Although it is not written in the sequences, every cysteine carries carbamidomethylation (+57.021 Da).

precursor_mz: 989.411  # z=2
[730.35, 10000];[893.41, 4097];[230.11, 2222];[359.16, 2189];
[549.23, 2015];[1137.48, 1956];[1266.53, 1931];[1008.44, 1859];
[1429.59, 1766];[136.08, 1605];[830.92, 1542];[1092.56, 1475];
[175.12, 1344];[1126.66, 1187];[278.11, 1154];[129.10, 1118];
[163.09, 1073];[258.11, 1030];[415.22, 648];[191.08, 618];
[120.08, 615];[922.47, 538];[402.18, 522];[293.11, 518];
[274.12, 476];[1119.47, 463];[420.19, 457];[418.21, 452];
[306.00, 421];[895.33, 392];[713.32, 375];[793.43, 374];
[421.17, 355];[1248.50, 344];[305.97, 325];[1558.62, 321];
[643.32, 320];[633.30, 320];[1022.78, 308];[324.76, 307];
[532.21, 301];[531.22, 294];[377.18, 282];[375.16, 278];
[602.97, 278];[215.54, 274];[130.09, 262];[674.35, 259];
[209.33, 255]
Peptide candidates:
#1 [Carbamyl]-FTQEYEEDYPNTNER, 85%
Formula: C84H116N22O34 | Bond coverage: 11 of 14 | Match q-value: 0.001
Peaks accounted for: y1 (175.12), y3 (418.21), y5 (633.30), y6 (730.35), y7 (893.41), y8 (1008.44), y9 (1137.48), y10 (1266.53), y11 (1429.59), y12 (1558.62), b1 (191.08), b3 (420.19), b4 (549.23), y6-NH3 (713.32), y9-H2O (1119.47), y10-H2O (1248.50), b2-H2O (274.12), b3-H2O (402.18), b4-H2O (531.22), b4-NH3 (532.21), a1 (163.09), internal-TQ (230.11), internal-QE (258.11), internal-EY (293.11), internal-TQE (359.16), internal-QEY (421.17), imm(F) (120.08), imm(Y) (136.08)

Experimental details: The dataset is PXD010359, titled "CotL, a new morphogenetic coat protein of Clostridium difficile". This sample is of Clostridioides difficile 630 origin. The digestion used trypsin. Fragmentation was carried out by HCD, with Q Exactive HF as the instrument.